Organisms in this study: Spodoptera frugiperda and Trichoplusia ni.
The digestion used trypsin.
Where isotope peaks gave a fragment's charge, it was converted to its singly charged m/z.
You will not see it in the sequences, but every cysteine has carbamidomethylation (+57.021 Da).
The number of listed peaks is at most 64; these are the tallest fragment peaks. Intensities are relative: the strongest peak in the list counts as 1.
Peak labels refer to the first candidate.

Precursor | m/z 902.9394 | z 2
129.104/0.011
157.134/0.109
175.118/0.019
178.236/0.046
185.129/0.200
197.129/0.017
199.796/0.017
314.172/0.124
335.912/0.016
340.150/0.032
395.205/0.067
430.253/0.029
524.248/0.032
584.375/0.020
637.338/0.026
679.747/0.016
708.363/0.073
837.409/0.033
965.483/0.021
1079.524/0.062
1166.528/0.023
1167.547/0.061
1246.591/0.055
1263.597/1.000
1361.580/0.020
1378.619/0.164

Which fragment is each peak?
157.13 a2
175.12 y1
185.13 b2
314.17 b3
395.21 y3
524.25 y4
637.34 y5
708.36 y6
837.41 y7
965.48 y8
1079.52 y9
1166.53 y10
1246.59 y11-NH3
1263.60 y11
1361.58 y12-NH3
1378.62 y12

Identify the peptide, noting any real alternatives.
ALELDPSNQEALEGYR
Match confidence: confident